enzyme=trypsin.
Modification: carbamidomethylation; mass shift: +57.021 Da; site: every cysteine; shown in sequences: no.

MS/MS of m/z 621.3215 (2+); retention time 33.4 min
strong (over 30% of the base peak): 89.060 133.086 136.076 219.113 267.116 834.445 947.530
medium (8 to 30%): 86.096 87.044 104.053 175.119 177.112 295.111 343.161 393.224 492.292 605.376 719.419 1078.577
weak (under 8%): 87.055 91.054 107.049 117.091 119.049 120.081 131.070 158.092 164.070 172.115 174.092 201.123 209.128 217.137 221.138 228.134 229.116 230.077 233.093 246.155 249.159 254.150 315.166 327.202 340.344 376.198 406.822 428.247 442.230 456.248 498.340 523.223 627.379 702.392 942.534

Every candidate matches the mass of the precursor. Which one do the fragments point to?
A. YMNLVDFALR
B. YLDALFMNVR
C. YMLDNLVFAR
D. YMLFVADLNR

C; YMLDNLVFAR.

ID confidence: 0.99
Ion assignments: 219.11 = internal-FA, 267.12 = a2, 136.08 = imm Y, 947.53 = y8, 834.45 = y7, 719.42 = y6, 86.10 = imm L/I, 295.11 = b2, 492.29 = y4, 393.22 = y3, 175.12 = y1, 343.16 = internal-LDN, 605.38 = y5, 1078.58 = y9, 104.05 = imm M, 246.16 = y2, 376.20 = y3-NH3, 120.08 = imm F, 230.08 = internal-DN, 228.13 = internal-NL, 201.12 = internal-LD-CO, 87.06 = imm N, 327.20 = internal-NLV, 702.39 = y6-NH3, 158.09 = y1-NH3, 229.12 = internal-LD, 523.22 = b4, 456.25 = internal-LDNL, 442.23 = internal-DNLV